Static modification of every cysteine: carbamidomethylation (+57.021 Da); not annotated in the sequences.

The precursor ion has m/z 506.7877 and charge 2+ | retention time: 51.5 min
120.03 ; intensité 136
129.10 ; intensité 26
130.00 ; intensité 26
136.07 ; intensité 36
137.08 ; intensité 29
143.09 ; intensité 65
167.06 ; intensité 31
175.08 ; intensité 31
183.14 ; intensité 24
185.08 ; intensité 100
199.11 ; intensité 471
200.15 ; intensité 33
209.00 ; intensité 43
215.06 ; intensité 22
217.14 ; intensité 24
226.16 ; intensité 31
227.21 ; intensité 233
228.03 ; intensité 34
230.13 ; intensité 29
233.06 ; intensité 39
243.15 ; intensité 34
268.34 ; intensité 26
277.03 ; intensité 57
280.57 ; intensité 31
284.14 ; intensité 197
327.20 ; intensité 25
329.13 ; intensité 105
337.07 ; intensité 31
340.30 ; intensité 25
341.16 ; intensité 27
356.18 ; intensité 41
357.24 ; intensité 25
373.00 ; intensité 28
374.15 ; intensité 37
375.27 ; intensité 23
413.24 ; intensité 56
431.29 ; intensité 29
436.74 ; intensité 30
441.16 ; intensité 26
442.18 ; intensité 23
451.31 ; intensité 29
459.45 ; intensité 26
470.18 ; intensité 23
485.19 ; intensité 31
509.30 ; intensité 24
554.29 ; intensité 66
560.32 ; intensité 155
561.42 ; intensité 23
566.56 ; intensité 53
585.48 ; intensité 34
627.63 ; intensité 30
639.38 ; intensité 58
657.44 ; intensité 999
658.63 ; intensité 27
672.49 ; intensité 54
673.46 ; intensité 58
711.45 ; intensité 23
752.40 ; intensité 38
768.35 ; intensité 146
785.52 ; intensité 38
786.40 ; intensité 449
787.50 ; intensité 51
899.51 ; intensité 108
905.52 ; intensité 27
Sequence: LLEPFEVR(+10) [0.99]
Molecular formula: C41[13C]6H75N7[15N]4O13
Theoretical neutral mass: 1011.5629 Da
Matched intensity: 69%
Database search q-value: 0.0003
Protein match: Protein THEM6 (THEM6, Q8WUY1)
Matched peaks: [(657.44, "y(5)"), (199.11, "a(2)"), (786.40, "y(6)"), (227.21, "b(2)"), (284.14, "y(2)"), (560.32, "y(4)"), (768.35, "y(6)-H2O"), (120.03, "imm F"), (899.51, "y(7)"), (329.13, "y(5)^2"), (185.08, "y(1)"), (639.38, "y(5)-H2O"), (413.24, "y(3)"), (787.50, "y(6) 13C"), (356.18, "b(3)"), (658.63, "y(5) 13C"), (561.42, "y(4) 13C"), (711.45, "b(6)-H2O")]

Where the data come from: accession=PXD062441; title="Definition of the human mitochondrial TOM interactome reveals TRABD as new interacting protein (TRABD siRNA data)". Material from Homo sapiens was analysed. Recorded for this sample: strain: HEK293 Flp-In T-REx; material: whole cell lysate; medium: SILAC DMEM high glucose with 10% dialyzed FBS; time: 72 h after siRNA transfection; silac mix: TRABD siRNA versus non-targeting siRNA. Digestion was done with trypsin. Fragmentation was carried out by HCD, with Orbitrap Ascend as the instrument. Fragment tolerance: 0.5 m/z.